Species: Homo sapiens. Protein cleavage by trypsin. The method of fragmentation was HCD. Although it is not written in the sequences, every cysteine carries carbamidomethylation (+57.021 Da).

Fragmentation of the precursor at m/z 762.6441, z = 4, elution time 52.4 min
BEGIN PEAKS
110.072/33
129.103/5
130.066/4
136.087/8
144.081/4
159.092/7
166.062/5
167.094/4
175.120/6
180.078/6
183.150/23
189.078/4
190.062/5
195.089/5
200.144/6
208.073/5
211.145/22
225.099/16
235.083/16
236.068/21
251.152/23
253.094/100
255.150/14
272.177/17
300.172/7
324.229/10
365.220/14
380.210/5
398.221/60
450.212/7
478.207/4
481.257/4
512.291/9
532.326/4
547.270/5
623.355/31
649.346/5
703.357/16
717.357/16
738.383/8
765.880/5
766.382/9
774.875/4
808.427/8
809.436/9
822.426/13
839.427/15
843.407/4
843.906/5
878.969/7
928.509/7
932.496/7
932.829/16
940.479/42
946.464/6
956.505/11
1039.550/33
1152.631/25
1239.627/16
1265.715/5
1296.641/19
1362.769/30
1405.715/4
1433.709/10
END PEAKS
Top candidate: DHPLMDRPVFPADGHPLLVTTDTAYLR
Reliability: good, 90%
Modifications: none
Elemental formula: C137H211N37O40S
Theoretical neutral mass: 3046.5335 Da
Error: +4.5 ppm
Bonds covered: 11 of 26
Protein match: Semaphorin-4F (SEMA4F, O95754)
Protein positions: 410-436
Neutral mass: 3046.547 Da
Peaks accounted for: {"110.072": "imm(H)", "167.094": "internal-GH-CO", "175.120": "y1", "183.150": "internal-PL-CO", "195.089": "internal-GH", "211.145": "internal-PL", "225.099": "a2", "235.083": "b2-H2O", "253.094": "b2", "324.229": "internal-PLL", "478.207": "internal-PADGH", "512.291": "internal-PVFPA", "623.355": "y5", "738.383": "y6", "774.875": "b14 2+", "839.427": "y7", "843.407": "b15 2+", "843.906": "b15 2+ isotope", "932.496": "y25 3+", "932.829": "y25 3+ isotope", "940.479": "y8", "1039.550": "y9", "1152.631": "y10", "1265.715": "y11", "1362.769": "y12"}